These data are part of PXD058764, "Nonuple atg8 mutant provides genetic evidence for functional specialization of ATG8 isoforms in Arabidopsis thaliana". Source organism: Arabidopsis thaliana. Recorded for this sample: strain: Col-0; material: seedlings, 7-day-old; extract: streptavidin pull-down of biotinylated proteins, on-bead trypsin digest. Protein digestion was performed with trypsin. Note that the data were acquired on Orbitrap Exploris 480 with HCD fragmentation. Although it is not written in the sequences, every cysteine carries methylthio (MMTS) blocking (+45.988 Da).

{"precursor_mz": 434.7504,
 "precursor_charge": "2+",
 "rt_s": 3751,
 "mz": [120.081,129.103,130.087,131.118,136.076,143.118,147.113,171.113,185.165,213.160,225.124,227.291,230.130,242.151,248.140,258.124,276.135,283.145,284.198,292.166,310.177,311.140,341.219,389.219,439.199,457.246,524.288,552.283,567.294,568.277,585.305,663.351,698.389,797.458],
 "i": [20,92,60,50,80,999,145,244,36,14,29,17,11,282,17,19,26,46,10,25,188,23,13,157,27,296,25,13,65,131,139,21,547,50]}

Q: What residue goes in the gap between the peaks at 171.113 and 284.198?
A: Between the peaks lies a gap of 113.085, matching leucine or isoleucine (L/I), for which the residue mass is 113.084.

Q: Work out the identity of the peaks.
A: [(143.12, "a2"), (698.39, "y5"), (457.25, "y3"), (242.15, "internal LQ"), (171.11, "b2"), (310.18, "y2"), (389.22, "internal LQF"), (147.11, "y1"), (585.31, "y4"), (568.28, "y4-NH3"), (129.10, "y1-H2O"), (136.08, "imm(Y)"), (567.29, "y4-H2O"), (130.09, "y1-NH3"), (797.46, "y6"), (283.15, "internal FY-CO"), (185.17, "internal VL-CO"), (439.20, "internal QFY"), (276.14, "internal QF"), (292.17, "y2-H2O"), (311.14, "internal FY"), (120.08, "imm(F)"), (248.14, "internal QF-CO"), (213.16, "internal VL"), (341.22, "internal VLQ"), (552.28, "internal LQFY"), (284.20, "b3")]

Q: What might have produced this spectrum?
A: AVLQFYK, very strong